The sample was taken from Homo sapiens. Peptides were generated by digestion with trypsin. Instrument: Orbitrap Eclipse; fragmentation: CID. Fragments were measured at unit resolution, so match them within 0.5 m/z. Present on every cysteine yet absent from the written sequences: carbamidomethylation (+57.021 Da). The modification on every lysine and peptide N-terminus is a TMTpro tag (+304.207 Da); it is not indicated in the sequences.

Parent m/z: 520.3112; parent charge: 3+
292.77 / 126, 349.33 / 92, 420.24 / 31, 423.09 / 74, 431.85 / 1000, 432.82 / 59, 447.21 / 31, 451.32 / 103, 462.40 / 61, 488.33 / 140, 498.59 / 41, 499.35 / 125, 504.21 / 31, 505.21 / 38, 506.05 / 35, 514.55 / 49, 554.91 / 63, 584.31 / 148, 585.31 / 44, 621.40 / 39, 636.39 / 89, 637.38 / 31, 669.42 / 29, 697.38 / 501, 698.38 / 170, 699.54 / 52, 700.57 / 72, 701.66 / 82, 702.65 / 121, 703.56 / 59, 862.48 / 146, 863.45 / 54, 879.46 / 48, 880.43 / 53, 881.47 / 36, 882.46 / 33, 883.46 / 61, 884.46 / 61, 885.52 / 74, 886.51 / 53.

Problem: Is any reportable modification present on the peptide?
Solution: No modifications to list.

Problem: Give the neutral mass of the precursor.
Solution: 1557.912 Da, obtained as 3 × (m/z − 1.00728).

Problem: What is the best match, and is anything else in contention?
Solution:
* AAHIPENAK (confident, 98%)

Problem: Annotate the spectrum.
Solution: 451.32 y1 | 636.39 y3 | 862.48 y5 | 431.85 y5^2 | 488.33 y6^2 | 447.21 b2 | 584.31 b3 | 292.77 b3^2 | 697.38 b4 | 349.33 b4^2 | 462.40 b6^2 | 554.91 b8^2 | 585.31 b3 13C | 637.38 y3 13C | 698.38 b4 13C | 863.45 y5 13C

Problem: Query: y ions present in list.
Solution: y1, y3, y5 and y6.